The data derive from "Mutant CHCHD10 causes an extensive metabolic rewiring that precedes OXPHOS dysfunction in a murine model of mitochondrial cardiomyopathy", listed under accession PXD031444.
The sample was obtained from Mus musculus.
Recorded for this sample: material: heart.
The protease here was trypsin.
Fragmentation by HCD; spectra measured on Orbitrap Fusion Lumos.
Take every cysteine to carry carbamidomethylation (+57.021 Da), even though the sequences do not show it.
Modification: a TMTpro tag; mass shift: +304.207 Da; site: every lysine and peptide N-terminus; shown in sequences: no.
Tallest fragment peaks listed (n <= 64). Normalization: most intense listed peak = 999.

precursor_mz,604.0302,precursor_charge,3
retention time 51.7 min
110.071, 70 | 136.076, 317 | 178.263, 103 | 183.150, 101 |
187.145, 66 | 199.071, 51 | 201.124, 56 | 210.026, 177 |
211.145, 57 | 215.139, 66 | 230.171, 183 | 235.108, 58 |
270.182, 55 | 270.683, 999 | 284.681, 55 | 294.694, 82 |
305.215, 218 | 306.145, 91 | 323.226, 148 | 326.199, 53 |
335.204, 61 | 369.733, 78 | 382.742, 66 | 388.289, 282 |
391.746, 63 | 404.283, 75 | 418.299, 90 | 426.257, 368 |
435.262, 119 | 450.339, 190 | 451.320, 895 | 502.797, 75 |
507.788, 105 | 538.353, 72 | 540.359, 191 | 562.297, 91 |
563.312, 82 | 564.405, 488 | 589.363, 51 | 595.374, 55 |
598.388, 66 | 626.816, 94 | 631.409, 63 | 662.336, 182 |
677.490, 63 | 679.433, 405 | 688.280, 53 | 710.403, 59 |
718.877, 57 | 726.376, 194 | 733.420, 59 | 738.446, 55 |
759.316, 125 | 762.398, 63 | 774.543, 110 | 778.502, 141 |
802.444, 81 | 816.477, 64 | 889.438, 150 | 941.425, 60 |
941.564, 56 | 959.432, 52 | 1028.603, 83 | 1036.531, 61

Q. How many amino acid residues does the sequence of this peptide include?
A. Its length is 13 residues.

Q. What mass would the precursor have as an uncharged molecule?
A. By the relation M = (m/z − 1.00728) × 3, M is 1809.069 Da.

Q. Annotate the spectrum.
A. 451.320 y(1) | 564.405 y(2) | 677.490 y(3) | 774.543 y(4) | 404.283 b(1) | 589.363 b(4) | 733.420 b(6) | 1036.531 b(9) | 802.444 b(7)-H2O | 305.215 cleaved tag

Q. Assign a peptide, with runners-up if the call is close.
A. VAGGSGSESPLLK [0.90]

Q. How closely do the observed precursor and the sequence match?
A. Taking 604.0237 as the calculated m/z, the error equals +10.7 ppm.

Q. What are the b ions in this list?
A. b1, b4, b6 and b9.